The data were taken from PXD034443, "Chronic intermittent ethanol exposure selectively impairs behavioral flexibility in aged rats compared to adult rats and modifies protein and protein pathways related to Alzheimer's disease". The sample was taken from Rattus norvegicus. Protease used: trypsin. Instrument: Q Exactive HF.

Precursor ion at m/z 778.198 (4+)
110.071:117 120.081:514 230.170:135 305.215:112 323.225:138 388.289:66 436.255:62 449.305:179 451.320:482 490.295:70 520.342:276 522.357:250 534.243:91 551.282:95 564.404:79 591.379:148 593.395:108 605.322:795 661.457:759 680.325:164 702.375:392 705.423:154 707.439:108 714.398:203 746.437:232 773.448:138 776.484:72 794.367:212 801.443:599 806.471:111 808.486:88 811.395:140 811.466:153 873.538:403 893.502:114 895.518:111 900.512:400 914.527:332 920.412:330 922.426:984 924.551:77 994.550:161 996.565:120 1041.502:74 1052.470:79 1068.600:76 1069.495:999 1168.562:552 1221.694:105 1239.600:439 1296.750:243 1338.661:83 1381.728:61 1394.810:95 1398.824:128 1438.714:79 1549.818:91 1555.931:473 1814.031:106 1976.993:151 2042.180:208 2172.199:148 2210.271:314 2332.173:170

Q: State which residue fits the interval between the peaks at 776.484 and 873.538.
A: Delta = 97.054; match: proline (P) (residue mass 97.053).

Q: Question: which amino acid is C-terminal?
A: Lysine, written K.

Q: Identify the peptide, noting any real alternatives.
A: (tmtpro)-GQDPVVPAPTK(tmtpro)DPGPTAPDPLK(tmtpro) 0.99

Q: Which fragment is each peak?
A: {"tag ion": 305.22, "y1": 451.32, "b2": 490.30, "y2": 564.40, "b3": 605.32, "y3": 661.46, "b4": 702.38, "int. PTK(tmtpro)D": 746.44, "a5": 773.45, "y4": 776.48, "b5": 801.44, "y5": 873.54, "b6": 900.51, "int. PAPTK(tmtpro)D": 914.53, "b8": 1068.60, "y10": 1296.75, "b12": 1814.03, "y14": 2042.18, "y16": 2210.27}

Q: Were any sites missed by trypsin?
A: Uncut after K11; total 1.